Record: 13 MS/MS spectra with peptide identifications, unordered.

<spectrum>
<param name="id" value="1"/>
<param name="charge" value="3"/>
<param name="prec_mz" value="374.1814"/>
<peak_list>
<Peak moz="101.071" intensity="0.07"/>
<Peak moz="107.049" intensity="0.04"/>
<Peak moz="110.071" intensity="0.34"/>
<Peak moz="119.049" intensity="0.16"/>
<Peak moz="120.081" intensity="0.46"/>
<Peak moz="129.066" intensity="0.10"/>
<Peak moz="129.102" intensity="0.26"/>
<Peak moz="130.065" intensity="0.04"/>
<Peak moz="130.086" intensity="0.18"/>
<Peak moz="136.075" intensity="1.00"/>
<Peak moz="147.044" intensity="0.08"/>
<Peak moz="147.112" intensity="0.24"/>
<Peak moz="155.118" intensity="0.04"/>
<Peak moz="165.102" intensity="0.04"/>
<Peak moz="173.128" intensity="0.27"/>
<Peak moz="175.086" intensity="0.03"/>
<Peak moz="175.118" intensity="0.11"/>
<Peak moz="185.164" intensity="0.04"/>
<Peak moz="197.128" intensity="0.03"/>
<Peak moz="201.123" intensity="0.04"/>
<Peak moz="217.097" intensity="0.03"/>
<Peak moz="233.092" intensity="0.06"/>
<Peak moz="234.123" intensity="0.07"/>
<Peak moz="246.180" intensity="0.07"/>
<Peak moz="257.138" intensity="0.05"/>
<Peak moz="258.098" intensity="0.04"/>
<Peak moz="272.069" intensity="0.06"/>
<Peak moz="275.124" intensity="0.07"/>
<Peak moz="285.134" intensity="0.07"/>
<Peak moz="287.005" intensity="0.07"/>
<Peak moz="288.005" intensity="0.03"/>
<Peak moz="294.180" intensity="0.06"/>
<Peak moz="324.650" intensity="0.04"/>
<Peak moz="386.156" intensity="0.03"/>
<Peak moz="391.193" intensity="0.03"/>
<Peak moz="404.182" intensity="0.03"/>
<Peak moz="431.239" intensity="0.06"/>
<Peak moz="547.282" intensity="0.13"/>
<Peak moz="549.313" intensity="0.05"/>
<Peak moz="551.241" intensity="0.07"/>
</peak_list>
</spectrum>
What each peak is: y1 (147.112) | y2 (294.180) | y3 (431.239) | y1-H2O (129.102) | y1-NH3 (130.086) | int(HF-CO) (257.138) | int(HH) (275.124) | int(HF) (285.134) | imm. Q (101.071) | imm. H (110.071) | imm. F (120.081) | imm. Y (136.075)
Putative IDs:
#1 YNFQHHFK (0.90)

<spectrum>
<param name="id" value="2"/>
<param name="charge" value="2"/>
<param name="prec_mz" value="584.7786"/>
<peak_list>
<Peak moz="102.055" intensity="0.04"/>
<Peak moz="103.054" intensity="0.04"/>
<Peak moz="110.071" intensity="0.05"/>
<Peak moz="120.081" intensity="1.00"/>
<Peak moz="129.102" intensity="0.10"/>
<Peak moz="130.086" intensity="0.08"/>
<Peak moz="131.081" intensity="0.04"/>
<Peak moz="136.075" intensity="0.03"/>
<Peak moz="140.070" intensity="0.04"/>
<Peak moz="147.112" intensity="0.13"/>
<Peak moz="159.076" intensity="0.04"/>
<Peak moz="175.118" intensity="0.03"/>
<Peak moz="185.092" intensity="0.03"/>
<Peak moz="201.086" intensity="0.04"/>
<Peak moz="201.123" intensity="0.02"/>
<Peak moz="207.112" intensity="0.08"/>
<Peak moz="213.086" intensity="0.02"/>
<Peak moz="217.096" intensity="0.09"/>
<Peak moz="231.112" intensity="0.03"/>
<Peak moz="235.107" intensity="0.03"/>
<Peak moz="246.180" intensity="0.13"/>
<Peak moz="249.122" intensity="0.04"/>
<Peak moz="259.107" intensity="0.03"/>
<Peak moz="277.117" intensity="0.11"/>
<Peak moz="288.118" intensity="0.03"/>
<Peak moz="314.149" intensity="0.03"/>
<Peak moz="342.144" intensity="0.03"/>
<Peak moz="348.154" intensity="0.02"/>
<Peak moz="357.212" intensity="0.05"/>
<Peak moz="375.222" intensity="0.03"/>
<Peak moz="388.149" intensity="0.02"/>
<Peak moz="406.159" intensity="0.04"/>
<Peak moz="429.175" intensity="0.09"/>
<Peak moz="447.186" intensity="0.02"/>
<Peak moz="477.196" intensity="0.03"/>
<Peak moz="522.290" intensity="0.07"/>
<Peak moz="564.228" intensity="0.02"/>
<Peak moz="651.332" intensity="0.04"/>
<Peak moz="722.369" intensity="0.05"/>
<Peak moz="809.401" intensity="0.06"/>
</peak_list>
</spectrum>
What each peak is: y1 (147.112) | y2 (246.180) | y3 (375.222) | y4 (522.290) | y5 (651.332) | y6 (722.369) | y7 (809.401) | b2 (213.086) | b4 (447.186) | y1-H2O (129.102) | y1-NH3 (130.086) | y3-H2O (357.212) | b3-H2O (342.144) | b4-H2O (429.175) | a2 (185.092) | int(SA-CO) (131.081) | int(SA) (159.076) | int(AE) (201.086) | int(FS-CO) (207.112) | int(FS-H2O) (217.096) | int(TF-H2O) (231.112) | int(FS) (235.107) | int(TF) (249.122) | int(EF-H2O) (259.107) | int(EF) (277.117) | int(SAE) (288.118) | int(AEF) (348.154) | int(EFE-H2O) (388.149) | int(EFE) (406.159) | int(AEFE) (477.196) | imm. E (102.055) | imm. F (120.081)
Putative IDs:
#1 (-17.03)-QTFSAEFEVK (0.99)

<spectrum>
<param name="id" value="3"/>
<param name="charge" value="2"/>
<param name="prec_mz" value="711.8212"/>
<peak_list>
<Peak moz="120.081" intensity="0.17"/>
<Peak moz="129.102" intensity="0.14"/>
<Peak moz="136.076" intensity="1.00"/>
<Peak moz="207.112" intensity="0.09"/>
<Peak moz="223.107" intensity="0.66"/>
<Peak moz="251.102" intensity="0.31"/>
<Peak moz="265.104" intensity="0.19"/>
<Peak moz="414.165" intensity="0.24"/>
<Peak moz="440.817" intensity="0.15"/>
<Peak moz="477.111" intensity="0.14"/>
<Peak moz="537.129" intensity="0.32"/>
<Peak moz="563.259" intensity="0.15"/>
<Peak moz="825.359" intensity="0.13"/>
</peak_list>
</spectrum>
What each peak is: y5 (563.259) | y7 (825.359) | b2 (251.102) | b3 (414.165) | y1-H2O (129.102) | a2 (223.107) | imm. F (120.081) | imm. Y (136.076)
Putative IDs:
#1 SYYAIFDMGNNK (0.90)

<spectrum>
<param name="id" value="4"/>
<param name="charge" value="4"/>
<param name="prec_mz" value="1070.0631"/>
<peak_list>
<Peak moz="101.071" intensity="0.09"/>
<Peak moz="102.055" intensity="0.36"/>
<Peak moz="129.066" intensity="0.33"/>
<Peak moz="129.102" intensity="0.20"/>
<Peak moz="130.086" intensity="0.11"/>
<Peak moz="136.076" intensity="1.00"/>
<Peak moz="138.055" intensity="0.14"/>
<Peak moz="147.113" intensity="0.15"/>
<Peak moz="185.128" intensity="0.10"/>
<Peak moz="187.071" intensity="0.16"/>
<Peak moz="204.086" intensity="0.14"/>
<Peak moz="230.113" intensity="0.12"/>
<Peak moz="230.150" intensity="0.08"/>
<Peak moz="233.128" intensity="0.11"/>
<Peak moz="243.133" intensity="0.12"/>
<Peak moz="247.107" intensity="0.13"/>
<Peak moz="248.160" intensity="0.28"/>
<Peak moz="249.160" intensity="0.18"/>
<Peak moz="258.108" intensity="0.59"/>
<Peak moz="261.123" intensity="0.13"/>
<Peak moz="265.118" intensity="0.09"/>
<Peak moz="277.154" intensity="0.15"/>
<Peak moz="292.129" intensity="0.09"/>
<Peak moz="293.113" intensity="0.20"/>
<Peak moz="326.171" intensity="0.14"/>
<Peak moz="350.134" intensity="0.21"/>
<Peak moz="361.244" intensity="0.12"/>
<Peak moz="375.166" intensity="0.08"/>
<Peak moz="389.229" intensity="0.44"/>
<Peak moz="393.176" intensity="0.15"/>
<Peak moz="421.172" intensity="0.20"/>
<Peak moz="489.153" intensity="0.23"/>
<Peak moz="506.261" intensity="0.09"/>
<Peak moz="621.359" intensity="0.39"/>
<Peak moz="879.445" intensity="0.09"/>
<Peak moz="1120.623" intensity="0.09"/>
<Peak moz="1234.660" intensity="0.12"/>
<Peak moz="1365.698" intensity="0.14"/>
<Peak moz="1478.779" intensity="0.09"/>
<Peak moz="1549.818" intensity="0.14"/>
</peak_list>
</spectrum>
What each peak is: y1 (147.113) | y2 (248.160) | y3 (361.244) | y5 (621.359) | y7 (879.445) | y9 (1120.623) | y10 (1234.660) | y11 (1365.698) | y12 (1478.779) | y13 (1549.818) | b2 (129.066) | b3 (258.108) | b4 (421.172) | y1-H2O (129.102) | y1-NH3 (130.086) | y2-H2O (230.150) | a2 (101.071) | a3 (230.113) | a4 (393.176) | int(AI) (185.128) | int(GE) (187.071) | int(PY-CO) (233.128) | int(LE) (243.133) | int(YT-H2O) (247.107) | int(YL-CO) (249.160) | int(PY) (261.123) | int(YT) (265.118) | int(YL) (277.154) | int(AGY) (292.129) | int(EY) (293.113) | int(GEY) (350.134) | imm. E (102.055) | imm. Y (136.076)
Putative IDs:
#1 AGEYLEASYLNLQRPYTVAIAGYALALMNKLEEPYLTK (0.90)

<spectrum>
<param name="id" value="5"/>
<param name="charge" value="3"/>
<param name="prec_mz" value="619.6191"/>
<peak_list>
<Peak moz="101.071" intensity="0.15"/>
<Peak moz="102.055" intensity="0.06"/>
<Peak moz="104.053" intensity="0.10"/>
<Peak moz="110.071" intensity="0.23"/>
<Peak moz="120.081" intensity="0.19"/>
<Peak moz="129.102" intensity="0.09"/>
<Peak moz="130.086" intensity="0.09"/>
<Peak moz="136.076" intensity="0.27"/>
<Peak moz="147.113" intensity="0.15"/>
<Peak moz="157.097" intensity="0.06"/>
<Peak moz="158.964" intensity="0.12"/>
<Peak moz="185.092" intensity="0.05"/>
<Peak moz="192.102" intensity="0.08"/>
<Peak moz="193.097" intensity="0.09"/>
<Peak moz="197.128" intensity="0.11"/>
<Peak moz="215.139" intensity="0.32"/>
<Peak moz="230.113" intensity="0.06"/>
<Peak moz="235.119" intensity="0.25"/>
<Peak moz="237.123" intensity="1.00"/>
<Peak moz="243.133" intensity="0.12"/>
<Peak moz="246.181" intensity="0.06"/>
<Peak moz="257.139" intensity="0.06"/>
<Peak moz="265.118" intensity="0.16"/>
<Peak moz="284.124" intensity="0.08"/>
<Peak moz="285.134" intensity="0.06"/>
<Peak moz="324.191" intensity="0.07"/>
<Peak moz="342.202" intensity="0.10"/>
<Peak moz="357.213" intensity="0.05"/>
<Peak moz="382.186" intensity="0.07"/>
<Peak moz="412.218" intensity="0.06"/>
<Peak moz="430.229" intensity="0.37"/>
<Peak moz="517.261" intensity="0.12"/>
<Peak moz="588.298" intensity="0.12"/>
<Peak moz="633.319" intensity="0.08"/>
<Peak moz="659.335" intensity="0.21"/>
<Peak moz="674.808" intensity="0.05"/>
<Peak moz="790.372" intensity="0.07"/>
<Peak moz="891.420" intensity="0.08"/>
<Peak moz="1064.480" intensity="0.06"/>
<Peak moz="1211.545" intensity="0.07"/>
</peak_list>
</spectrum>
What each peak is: y1 (147.113) | y2 (246.181) | y6 (633.319) | y10 (1064.480) | y11 (1211.545) | y12++ (674.808) | b2 (265.118) | y1-H2O (129.102) | y1-NH3 (130.086) | y3-NH3 (357.213) | a2 (237.123) | int(PH) (235.119) | int(HF-CO) (257.139) | int(HF) (285.134) | int(FPH) (382.186) | imm. Q (101.071) | imm. E (102.055) | imm. H (110.071) | imm. F (120.081) | imm. Y (136.076)
Putative IDs:
#1 TYFPHFNTSEGSDQVK (0.90)

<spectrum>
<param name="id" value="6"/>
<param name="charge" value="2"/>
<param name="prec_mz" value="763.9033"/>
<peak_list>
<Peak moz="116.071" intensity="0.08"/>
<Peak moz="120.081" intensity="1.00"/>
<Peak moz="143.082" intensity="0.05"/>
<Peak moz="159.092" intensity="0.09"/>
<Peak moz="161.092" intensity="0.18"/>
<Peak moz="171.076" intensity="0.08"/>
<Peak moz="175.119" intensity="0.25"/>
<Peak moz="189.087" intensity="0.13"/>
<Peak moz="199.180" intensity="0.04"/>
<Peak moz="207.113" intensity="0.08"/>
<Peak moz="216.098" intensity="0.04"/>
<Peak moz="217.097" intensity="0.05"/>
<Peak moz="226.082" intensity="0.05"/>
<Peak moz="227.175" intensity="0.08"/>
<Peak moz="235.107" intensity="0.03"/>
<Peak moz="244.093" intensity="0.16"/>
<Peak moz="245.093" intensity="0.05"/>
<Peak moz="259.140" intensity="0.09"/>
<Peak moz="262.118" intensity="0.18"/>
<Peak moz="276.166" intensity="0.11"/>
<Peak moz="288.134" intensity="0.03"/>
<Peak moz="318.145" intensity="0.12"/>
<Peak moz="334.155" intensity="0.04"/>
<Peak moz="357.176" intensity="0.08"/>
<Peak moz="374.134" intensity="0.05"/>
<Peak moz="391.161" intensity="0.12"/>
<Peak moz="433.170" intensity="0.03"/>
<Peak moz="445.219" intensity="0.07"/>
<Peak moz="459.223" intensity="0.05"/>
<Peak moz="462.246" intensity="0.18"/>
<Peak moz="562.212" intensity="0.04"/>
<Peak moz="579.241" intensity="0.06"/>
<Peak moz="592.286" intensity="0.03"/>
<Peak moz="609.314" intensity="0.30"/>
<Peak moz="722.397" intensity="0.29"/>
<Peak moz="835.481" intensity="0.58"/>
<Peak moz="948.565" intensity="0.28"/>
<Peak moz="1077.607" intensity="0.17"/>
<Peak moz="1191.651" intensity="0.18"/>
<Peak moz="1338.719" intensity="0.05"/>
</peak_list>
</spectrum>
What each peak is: y1 (175.119) | y2 (276.166) | y3 (462.246) | y4 (609.314) | y5 (722.397) | y6 (835.481) | y7 (948.565) | y8 (1077.607) | y9 (1191.651) | y10 (1338.719) | b2 (189.087) | b5 (579.241) | y2-NH3 (259.140) | y3-NH3 (445.219) | y4-NH3 (592.286) | b2-H2O (171.076) | b3-H2O (318.145) | b4-NH3 (433.170) | b5-NH3 (562.212) | a2 (161.092) | int(IL-CO) (199.180) | int(SF-CO) (207.113) | int(NE-CO) (216.098) | int(SF-H2O) (217.097) | int(NE-H2O) (226.082) | int(IL) (227.175) | int(SF) (235.107) | int(NE) (244.093) | int(FN) (262.118) | int(WT) (288.134) | int(FW) (334.155) | int(NEI) (357.176) | int(FNE) (391.161) | imm. F (120.081) | imm. W (159.092)
Putative IDs:
#1 TSFNEILLFWTR (0.99)

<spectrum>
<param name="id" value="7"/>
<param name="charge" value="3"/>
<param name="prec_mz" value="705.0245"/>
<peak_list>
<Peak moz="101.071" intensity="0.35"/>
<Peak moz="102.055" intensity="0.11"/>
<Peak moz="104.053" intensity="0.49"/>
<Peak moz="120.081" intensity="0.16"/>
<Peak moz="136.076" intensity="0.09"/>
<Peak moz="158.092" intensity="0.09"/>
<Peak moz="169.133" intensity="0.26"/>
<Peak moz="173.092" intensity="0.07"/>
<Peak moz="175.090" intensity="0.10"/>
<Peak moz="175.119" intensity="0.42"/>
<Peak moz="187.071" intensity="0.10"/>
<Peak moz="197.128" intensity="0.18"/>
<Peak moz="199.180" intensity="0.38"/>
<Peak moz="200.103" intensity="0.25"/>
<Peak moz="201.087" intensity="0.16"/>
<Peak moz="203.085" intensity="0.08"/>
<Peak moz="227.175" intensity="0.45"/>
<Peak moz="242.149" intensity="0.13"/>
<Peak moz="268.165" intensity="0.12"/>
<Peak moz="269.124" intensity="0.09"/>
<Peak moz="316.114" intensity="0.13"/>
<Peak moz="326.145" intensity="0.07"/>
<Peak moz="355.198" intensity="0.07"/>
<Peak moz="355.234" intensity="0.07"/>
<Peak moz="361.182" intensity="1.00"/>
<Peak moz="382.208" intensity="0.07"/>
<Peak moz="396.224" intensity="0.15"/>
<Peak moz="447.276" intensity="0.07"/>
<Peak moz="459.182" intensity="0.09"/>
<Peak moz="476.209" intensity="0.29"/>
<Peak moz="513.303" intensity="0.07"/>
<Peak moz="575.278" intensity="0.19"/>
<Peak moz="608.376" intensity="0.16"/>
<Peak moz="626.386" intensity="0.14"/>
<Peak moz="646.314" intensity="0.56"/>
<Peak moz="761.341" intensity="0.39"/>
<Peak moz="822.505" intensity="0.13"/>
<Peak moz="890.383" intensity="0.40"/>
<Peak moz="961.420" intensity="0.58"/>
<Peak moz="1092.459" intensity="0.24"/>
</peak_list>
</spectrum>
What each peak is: y1 (175.119) | y3 (361.182) | y4 (476.209) | y5 (575.278) | y6 (646.314) | y7 (761.341) | y8 (890.383) | y9 (961.420) | y10 (1092.459) | b2 (227.175) | b6 (626.386) | b8 (822.505) | y1-NH3 (158.092) | y4-NH3 (459.182) | b6-H2O (608.376) | a2 (199.180) | int(PV-CO) (169.133) | int(AE-CO) (173.092) | int(MA-CO) (175.090) | int(DA) (187.071) | int(PV) (197.128) | int(AQ) (200.103) | int(AE) (201.087) | int(MA) (203.085) | int(LQ) (242.149) | int(PVA) (268.165) | int(AED) (316.114) | int(GTPV) (355.198) | int(LLQ) (355.234) | int(PVAQ) (396.224) | imm. Q (101.071) | imm. E (102.055) | imm. M (104.053)
Putative IDs:
#1 ILLQGTPVAQMAEDAVDGER (0.99)

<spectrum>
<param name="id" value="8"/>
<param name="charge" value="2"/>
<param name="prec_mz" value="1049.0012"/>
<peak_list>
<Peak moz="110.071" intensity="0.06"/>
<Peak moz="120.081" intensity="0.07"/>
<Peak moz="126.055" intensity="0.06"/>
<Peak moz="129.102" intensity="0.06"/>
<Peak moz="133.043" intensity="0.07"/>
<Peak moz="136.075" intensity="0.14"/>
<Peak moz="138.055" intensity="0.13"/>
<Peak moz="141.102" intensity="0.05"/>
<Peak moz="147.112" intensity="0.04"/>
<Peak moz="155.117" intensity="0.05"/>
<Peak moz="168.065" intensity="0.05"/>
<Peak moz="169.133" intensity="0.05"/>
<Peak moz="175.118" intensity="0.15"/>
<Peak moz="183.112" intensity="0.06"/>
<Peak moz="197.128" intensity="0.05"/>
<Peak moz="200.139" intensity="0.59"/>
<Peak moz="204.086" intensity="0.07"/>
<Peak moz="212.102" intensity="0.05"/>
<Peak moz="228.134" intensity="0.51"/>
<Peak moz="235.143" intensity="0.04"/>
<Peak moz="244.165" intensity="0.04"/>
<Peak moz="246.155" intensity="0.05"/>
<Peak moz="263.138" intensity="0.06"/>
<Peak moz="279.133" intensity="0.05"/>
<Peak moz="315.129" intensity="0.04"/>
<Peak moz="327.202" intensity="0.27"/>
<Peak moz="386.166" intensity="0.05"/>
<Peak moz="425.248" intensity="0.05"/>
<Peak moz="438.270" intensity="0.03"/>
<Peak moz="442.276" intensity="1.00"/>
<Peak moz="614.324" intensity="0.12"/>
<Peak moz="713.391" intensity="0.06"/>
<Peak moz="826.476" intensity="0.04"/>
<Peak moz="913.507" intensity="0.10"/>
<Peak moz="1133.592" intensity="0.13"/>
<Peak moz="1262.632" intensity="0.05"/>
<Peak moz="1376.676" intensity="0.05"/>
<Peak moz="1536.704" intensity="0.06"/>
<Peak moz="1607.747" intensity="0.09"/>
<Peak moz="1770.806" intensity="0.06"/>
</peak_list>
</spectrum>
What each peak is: y1 (175.118) | y2 (246.155) | y4 (442.276) | y6 (614.324) | y7 (713.391) | y8 (826.476) | y9 (913.507) | y11 (1133.592) | y12 (1262.632) | y13 (1376.676) | y14 (1536.704) | y15 (1607.747) | y16 (1770.806) | b2 (228.134) | b3 (327.202) | y4-NH3 (425.248) | a2 (200.139) | int(PV-CO) (169.133) | int(PV) (197.128) | int(VY-CO) (235.143) | int(VY) (263.138) | imm. C(cam) (133.043) | imm. Y (136.075)
Putative IDs:
#1 NIVYAC(+57.02)NEGYSLVGDPVAR (0.99)

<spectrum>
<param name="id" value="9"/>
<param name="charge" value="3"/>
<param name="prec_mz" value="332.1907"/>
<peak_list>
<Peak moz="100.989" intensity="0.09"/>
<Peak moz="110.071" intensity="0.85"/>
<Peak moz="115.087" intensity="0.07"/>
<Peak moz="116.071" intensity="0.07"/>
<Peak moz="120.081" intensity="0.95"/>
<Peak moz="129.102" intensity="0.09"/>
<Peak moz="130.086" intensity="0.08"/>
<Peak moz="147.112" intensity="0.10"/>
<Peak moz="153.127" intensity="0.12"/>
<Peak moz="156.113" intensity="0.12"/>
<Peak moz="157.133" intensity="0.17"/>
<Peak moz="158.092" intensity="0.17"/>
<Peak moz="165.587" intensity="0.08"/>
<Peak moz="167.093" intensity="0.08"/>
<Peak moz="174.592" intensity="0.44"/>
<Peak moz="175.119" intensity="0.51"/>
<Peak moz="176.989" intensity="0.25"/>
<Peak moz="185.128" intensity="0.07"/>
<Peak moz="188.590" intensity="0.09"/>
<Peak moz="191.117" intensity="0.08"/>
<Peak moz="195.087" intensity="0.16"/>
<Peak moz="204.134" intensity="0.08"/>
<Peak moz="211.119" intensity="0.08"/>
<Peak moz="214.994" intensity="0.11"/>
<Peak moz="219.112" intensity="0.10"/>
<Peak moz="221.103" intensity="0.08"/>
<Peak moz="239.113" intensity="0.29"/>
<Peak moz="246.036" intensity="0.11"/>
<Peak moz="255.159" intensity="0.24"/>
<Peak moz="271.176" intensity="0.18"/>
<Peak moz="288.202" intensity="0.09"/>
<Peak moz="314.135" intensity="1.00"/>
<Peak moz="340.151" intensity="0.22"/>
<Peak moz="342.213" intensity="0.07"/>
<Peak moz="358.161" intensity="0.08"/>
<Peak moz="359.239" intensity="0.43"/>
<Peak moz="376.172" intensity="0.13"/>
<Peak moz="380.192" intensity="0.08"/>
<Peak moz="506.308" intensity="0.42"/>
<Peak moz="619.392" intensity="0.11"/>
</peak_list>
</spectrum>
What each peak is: y1 (175.119) | y2 (288.202) | y3 (359.239) | y4 (506.308) | y5 (619.392) | b2 (239.113) | b3 (376.172) | b3++ (188.590) | y1-NH3 (158.092) | y2-NH3 (271.176) | y3-NH3 (342.213) | b2-H2O (221.103) | b3-H2O (358.161) | a2 (211.119) | int(AL-CO) (157.133) | int(AL) (185.128) | int(FA-CO) (191.117) | int(FA) (219.112) | imm. H (110.071) | imm. F (120.081)
Putative IDs:
#1 HTHLFALR (0.99)

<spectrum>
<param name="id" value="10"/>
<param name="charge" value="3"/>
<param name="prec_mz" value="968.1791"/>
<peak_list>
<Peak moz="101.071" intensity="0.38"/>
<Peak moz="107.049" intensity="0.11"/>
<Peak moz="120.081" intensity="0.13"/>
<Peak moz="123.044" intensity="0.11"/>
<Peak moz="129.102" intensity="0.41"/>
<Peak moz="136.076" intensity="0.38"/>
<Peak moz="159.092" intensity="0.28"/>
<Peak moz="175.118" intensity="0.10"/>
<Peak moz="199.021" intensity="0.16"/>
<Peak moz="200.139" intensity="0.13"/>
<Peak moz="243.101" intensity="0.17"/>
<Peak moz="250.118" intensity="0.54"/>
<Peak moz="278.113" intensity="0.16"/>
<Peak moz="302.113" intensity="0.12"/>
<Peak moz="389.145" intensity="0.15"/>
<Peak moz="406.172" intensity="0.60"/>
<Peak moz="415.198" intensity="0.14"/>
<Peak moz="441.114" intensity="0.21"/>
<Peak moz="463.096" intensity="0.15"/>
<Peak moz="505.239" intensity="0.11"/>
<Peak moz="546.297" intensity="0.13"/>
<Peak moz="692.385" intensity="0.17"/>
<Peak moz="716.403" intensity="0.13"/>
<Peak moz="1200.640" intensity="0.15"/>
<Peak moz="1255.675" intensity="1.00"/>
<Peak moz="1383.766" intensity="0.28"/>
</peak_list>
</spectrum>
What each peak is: y1 (175.118) | y5 (546.297) | y7 (716.403) | y12 (1255.675) | y13 (1383.766) | y13++ (692.385) | b2 (278.113) | b3 (406.172) | b4 (505.239) | b3-NH3 (389.145) | a2 (250.118) | int(DW) (302.113) | int(LDW) (415.198) | imm. Q (101.071) | imm. Y (136.076) | imm. W (159.092)
Putative IDs:
#1 NYQVWTSLLDWLKPNSQLAVQGVSR (0.90)

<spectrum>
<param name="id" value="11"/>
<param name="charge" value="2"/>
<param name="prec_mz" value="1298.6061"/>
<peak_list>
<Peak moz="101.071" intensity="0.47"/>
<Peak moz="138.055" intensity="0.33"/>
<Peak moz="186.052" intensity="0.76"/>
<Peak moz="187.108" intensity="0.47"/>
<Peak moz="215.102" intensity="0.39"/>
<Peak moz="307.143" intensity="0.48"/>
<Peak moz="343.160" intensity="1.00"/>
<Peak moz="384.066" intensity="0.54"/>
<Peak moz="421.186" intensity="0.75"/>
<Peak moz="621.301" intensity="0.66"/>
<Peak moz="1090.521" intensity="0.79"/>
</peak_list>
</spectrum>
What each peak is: y2 (307.143) | y3 (421.186) | y5 (621.301) | y10 (1090.521) | b2 (215.102) | b3 (343.160) | a2 (187.108) | imm. Q (101.071)
Putative IDs:
#1 DVQMTQSPYNLAASPGESVSINC(+57.02)K (0.90)

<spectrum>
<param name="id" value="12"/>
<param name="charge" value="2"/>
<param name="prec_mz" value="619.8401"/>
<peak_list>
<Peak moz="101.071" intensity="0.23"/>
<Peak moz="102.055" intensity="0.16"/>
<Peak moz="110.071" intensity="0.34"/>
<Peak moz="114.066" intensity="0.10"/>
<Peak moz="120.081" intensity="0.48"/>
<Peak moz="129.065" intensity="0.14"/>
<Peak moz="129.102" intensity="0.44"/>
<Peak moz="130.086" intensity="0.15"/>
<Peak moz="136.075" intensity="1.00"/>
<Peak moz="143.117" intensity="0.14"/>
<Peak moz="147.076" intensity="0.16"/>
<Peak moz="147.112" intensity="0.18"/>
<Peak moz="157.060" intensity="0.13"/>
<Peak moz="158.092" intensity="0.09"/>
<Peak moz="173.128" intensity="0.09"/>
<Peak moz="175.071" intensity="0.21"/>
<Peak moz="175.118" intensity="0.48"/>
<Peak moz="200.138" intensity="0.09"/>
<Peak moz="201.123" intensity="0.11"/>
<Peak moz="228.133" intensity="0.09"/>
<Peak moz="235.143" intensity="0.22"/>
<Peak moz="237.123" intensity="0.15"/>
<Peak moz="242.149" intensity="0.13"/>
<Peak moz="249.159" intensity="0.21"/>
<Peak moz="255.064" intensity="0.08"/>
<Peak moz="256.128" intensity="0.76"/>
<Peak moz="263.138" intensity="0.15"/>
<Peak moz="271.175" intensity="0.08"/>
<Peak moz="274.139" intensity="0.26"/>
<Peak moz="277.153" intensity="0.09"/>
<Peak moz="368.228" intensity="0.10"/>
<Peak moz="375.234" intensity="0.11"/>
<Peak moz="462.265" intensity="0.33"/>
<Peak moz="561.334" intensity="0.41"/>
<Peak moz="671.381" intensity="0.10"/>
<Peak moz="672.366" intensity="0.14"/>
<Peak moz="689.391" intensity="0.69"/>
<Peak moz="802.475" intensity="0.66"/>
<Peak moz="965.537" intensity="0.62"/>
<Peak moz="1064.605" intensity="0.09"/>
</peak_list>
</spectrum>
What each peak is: y1 (175.118) | y3 (375.234) | y4 (462.265) | y5 (561.334) | y6 (689.391) | y7 (802.475) | y8 (965.537) | y9 (1064.605) | b2 (175.071) | b3 (274.139) | y1-NH3 (158.092) | y2-NH3 (271.175) | y6-H2O (671.381) | y6-NH3 (672.366) | b2-H2O (157.060) | b3-H2O (256.128) | a2 (147.076) | int(SL-CO) (173.128) | int(QV-CO) (200.138) | int(SL) (201.123) | int(QV) (228.133) | int(VY-CO) (235.143) | int(LQ) (242.149) | int(YL-CO) (249.159) | int(VY) (263.138) | int(YL) (277.153) | imm. Q (101.071) | imm. Y (136.075)
Putative IDs:
#1 SSVYLQVSSLR (0.99)

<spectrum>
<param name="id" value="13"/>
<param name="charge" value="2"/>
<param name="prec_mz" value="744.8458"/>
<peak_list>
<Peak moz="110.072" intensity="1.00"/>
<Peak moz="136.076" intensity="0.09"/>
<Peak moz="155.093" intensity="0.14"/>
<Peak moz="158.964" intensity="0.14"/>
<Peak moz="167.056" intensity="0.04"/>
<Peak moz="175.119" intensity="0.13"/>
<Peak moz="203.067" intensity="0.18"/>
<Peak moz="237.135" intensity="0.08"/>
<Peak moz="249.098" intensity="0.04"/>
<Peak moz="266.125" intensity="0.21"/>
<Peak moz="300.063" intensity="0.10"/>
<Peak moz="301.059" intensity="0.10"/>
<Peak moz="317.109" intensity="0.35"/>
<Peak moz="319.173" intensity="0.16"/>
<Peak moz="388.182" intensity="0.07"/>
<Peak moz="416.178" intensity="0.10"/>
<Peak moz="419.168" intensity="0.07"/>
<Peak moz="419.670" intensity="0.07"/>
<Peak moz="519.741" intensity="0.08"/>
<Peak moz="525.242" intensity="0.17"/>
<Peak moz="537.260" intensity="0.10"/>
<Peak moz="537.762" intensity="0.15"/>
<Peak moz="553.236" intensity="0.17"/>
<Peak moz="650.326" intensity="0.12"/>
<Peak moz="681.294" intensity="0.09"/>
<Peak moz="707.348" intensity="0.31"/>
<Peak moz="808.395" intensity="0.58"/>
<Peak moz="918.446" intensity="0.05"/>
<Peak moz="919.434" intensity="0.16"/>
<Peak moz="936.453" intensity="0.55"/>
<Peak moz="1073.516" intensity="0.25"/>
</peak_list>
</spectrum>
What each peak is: y1 (175.119) | y3 (319.173) | y6 (650.326) | y7 (707.348) | y8 (808.395) | y9 (936.453) | y10 (1073.516) | y10++ (537.260) | b2 (203.067) | b3 (317.109) | b4 (416.178) | b5 (553.236) | b6 (681.294) | y9-H2O (918.446) | y9-NH3 (919.434) | a4 (388.182) | a5 (525.242) | int(VH) (237.135) | int(HQ) (266.125) | imm. H (110.072) | imm. Y (136.076)
Putative IDs:
#1 SDNVHQTGPAYSGR (0.99)

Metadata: Sample: Rattus norvegicus. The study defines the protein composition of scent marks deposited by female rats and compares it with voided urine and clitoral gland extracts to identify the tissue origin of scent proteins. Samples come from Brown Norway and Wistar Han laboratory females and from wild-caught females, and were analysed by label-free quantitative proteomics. The peptides come from proteins digested with trypsin.